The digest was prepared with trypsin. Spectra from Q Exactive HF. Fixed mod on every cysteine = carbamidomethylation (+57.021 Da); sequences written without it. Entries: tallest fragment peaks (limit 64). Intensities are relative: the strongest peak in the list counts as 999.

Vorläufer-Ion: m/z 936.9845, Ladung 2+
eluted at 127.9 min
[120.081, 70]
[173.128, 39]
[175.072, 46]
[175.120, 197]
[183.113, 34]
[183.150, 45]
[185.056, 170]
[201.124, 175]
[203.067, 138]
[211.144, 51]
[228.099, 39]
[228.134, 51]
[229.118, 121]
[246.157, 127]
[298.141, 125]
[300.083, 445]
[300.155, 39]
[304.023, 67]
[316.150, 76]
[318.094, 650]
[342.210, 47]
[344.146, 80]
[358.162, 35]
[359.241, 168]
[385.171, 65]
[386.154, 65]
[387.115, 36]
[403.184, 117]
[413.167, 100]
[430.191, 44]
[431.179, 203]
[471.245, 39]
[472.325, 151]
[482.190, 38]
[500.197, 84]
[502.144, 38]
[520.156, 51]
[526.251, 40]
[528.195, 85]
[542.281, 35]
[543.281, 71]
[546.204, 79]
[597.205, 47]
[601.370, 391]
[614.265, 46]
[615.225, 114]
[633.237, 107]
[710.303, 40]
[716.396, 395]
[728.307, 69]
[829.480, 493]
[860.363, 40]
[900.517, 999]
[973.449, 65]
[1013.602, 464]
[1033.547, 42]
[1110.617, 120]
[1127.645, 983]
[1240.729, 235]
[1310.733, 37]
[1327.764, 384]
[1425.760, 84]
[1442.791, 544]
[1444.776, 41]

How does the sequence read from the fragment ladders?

Precursor m/z 936.9845, charge 2+, neutral mass 1871.954 Da.

y series, C-terminal residue first, counted from water plus a proton (19.018):
y1 175.120: +156.102 = R
y2 246.157: +71.037 = A
y3 359.241: +113.084 = L/I
y4 472.325: +113.084 = L/I
y5 601.370: +129.045 = E
y6 716.396: +115.026 = D
y7 829.480: +113.084 = L/I
y8 900.517: +71.037 = A
y9 1013.602: +113.085 = L/I
y10 1127.645: +114.043 = N
y11 1240.729: +113.084 = L/I
y12 1327.764: +87.035 = S
y13 1442.791: +115.027 = D
Beyond the last y ion, up to the whole peptide (MH+): 430.17 = unidentified residues

In the b series, reading runs from the N-terminus and begins at a proton (1.007):
b2 203.067: +202.060 = a gap that fits A + M, or D + S (order open)
b3 318.094: +115.027 = D
b4 431.179: +113.085 = L/I
b5 546.204: +115.025 = D
b6 633.237: +87.033 = S
b8 860.363: +227.126 = a gap that fits A + R, or L/I + N, or Q + V (order open)
b9 973.449: +113.086 = L/I

So far the sequence reads [202.060]DLDSLNLALDELLAR, with masses in place of the unread parts. I and L are not distinguished.

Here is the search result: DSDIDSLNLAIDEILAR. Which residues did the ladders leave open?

202.060 = DS (calculated 202.059)
The whole peptide comes to 1871.948 Da, against 1871.954 measured.

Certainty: very high, 99%
Fragment annotation: internal SL-CO = 173.128 | a2+ = 175.072 | y1+ = 175.120 | internal SL-H2O = 183.113 | b2-H2O+ = 185.056 | internal SL = 201.124 | b2+ = 203.067 | internal LN = 228.134 | internal DI = 229.118 | y2+ = 246.157 | internal SDI-H2O = 298.141 | b3-H2O+ = 300.083 | internal AID = 300.155 | internal SDI = 316.150 | b3+ = 318.094 | internal DID = 344.146 | internal IDE = 358.162 | y3+ = 359.241 | a4+ = 403.184 | b4-H2O+ = 413.167 | internal DSLN = 430.191 | b4+ = 431.179 | internal IDEI = 471.245 | y4+ = 472.325 | b5-H2O+ = 528.195 | b5+ = 546.204 | y5+ = 601.370 | b6-H2O+ = 615.225 | b6+ = 633.237 | y6+ = 716.396 | b7-H2O+ = 728.307 | y7+ = 829.480 | b8+ = 860.363 | y8+ = 900.517 | b9+ = 973.449 | y9+ = 1013.602 | y10-NH3+ = 1110.617 | y10+ = 1127.645 | y11+ = 1240.729 | y12-NH3+ = 1310.733 | y12+ = 1327.764 | y13-NH3+ = 1425.760 | y13+ = 1442.791